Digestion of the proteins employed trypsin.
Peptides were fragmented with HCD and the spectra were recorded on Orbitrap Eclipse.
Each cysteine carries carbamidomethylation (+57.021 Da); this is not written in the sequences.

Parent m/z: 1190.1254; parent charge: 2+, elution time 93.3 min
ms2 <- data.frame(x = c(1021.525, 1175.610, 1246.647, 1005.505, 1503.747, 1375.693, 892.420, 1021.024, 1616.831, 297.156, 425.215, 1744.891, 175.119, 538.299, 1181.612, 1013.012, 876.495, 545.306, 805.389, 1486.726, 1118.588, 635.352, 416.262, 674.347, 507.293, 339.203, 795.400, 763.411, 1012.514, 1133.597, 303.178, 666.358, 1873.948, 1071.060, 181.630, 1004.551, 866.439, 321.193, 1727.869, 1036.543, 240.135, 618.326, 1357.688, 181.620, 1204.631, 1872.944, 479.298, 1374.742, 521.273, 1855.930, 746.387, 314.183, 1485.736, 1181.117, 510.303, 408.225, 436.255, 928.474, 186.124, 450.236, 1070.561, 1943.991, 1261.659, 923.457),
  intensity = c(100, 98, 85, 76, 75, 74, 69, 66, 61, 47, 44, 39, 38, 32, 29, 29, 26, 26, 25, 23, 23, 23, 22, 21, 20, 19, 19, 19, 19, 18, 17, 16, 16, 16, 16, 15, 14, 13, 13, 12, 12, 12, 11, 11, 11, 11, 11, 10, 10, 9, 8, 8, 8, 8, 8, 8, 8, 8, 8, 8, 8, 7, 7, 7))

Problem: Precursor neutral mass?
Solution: Computed: 2378.236 Da. Method: (m/z − 1.00728) × 2.

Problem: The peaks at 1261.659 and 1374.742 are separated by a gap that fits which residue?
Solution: The residue matching the gap of 113.083 is leucine or isoleucine (L/I), residue mass 113.084.

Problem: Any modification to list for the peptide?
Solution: Yes, the peptide bears cyclisation to pyroglutamate on the N-terminus.

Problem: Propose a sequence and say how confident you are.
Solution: {"[Gln->pyro-Glu]-QKVPAQQLQEAGILSMEELQR": 0.99}

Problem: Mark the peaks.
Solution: 175.12 (y(1)), 303.18 (y(2)), 416.26 (y(3)), 545.31 (y(4)), 674.35 (y(5)), 805.39 (y(6)), 892.42 (y(7)), 1005.51 (y(8)), 1118.59 (y(9)), 1175.61 (y(10)), 1246.65 (y(11)), 1375.69 (y(12)), 1503.75 (y(13)), 1616.83 (y(14)), 1744.89 (y(15)), 1872.94 (y(16)), 1943.99 (y(17)), 1021.02 (y(18)(2+)), 1070.56 (y(19)(2+)), 240.14 (b(2)), 339.20 (b(3)), 436.26 (b(4)), 507.29 (b(5)), 635.35 (b(6)), 763.41 (b(7)), 876.50 (b(8)), 1004.55 (b(9)), 1133.60 (b(10)), 1204.63 (b(11)), 1261.66 (b(12)), 1374.74 (b(13)), 1485.74 (y(13)-H2O), 1486.73 (y(13)-NH3), 1727.87 (y(15)-NH3), 1855.93 (y(16)-NH3), 928.47 (y(16)-NH3(2+)), 1012.51 (y(18)-NH3(2+)), 321.19 (b(3)-H2O), 618.33 (b(6)-NH3), 746.39 (b(7)-NH3), 479.30 (a(5)), 1181.12 (precursor-H2O(2+)), 1181.61 (precursor-NH3(2+)), 297.16 (int. PAQ), 425.22 (int. PAQQ), 538.30 (int. PAQQL), 666.36 (int. PAQQLQ), 1013.01 (y(18)-NH3(2+) iso1), 1021.53 (y(18)(2+) iso1), 1071.06 (y(19)(2+) iso1), 1873.95 (y(16) iso1)